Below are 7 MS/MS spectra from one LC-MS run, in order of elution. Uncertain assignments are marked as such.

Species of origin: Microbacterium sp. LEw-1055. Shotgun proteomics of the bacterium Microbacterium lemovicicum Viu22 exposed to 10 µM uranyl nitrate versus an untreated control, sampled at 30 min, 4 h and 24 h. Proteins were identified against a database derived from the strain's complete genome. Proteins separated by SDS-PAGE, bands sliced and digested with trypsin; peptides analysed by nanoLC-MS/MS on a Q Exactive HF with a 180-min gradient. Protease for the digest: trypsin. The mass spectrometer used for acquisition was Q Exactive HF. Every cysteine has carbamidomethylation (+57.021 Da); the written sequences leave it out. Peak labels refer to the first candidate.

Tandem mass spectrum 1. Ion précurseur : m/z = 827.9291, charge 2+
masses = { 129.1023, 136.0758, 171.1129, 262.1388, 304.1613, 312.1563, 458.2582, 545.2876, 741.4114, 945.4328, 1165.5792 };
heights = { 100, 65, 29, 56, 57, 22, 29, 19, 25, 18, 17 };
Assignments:
y(2): 262.14
y(4): 458.26
y(5): 545.29
y(7): 741.41
y(11): 1165.58
y(1)-H2O: 129.10
a(2): 171.11
int. PVD: 312.16
imm Y: 136.08
Proposed peptide: TPYKGGYFPVSPVDK, high, 90%
Elemental formula: C79H115N17O22; Precursor mass error: +2.0 ppm; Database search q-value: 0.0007

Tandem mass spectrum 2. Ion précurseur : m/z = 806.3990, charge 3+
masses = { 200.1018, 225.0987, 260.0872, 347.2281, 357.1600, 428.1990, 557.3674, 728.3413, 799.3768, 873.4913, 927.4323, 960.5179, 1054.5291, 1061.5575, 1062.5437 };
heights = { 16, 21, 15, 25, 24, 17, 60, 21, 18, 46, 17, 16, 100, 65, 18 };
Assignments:
y(8): 873.49
y(9): 960.52
y(10): 1061.56
b(2): 225.10
b(7): 728.34
b(8): 799.38
b(10): 927.43
int. QA: 200.10
int. SGD: 260.09
int. PMQ: 357.16
int. PMQA: 428.20
Proposed peptide: SHATTVMAGASGDAVTSPMQATVVK, high, 90%
Elemental formula: C100H169N29O36S2; Precursor mass error: +1.0 ppm; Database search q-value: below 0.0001

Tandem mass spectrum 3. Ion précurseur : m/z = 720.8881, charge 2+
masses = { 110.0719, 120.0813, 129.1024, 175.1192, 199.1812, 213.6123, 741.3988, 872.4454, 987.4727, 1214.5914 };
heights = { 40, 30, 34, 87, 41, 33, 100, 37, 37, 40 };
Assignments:
y(1): 175.12
y(7): 741.40
y(8): 872.45
y(9): 987.47
y(12): 1214.59
a(2): 199.18
Proposed peptide: LLGGIDMPQAGNVR, high, 90%
Elemental formula: C61H105N19O19S; Precursor mass error: +4.3 ppm; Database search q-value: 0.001

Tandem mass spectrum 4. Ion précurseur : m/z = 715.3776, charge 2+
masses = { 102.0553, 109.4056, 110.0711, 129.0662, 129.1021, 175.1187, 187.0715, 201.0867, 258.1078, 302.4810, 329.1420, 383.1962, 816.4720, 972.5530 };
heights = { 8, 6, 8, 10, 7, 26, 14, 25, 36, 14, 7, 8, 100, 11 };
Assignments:
y(1): 175.12
y(7): 816.47
y(9): 972.55
b(2): 129.07
b(3): 258.11
b(4): 329.14
int. GE: 187.07
int. EA: 201.09
imm E: 102.06
Proposed peptide: AGEAEGVPFVLNAR, high, 90%
Elemental formula: C63H100N18O20; Precursor mass error: +3.2 ppm; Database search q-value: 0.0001

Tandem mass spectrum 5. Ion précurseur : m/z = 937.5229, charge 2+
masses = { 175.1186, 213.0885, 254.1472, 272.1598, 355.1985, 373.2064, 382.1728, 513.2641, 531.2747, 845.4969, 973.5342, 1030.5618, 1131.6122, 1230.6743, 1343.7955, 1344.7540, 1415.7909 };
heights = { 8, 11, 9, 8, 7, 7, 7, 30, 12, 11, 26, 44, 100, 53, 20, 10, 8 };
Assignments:
y(1): 175.12
y(11): 973.53
y(12): 1030.56
y(13): 1131.61
y(14): 1230.67
b(3): 272.16
b(4): 373.21
b(6): 531.27
b(3)-H2O: 254.15
b(4)-H2O: 355.20
b(6)-H2O: 513.26
Proposed peptide: LTGTSALVTGGASGLGLATAR, high, 90%
Elemental formula: C79H140N24O28; Precursor mass error: +2.3 ppm; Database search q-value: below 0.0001

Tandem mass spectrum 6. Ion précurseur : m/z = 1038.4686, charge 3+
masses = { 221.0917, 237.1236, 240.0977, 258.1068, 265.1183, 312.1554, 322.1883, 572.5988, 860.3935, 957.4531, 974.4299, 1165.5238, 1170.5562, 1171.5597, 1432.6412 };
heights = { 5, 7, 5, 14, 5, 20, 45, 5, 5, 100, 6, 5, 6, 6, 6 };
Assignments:
y(2): 322.19
y(8): 860.39
y(9): 957.45
y(11): 1170.56
y(13): 1432.64
b(3)-H2O: 258.11
b(10)-H2O: 974.43
int. YG: 221.09
int. TY-CO: 237.12
int. TY: 265.12
int. PVD: 312.16
y(11) iso1: 1171.56
Proposed peptide: SSTYGQDGPVPVDSAGYFDNVPGGTAHDFR, low, 60%

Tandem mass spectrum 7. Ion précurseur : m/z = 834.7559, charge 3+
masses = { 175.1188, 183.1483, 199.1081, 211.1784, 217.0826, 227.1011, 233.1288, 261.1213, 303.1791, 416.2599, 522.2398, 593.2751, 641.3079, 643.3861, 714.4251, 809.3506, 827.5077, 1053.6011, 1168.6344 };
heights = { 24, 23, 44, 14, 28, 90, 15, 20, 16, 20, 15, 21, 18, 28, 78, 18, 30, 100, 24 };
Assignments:
y(1): 175.12
y(2): 303.18
y(3): 416.26
y(5): 643.39
y(6): 714.43
y(7): 827.51
y(9): 1053.60
y(10): 1168.63
b(2): 217.08
b(7): 809.35
int. PE-CO: 199.11
int. PE: 227.10
int. PY-CO: 233.13
int. PY: 261.12
int. PYFNA: 593.28
Proposed peptide: TDPYFNAPLSEVDPEIAQVLQR, high, 90%
Elemental formula: C112H172N28O37; Precursor mass error: +0.8 ppm; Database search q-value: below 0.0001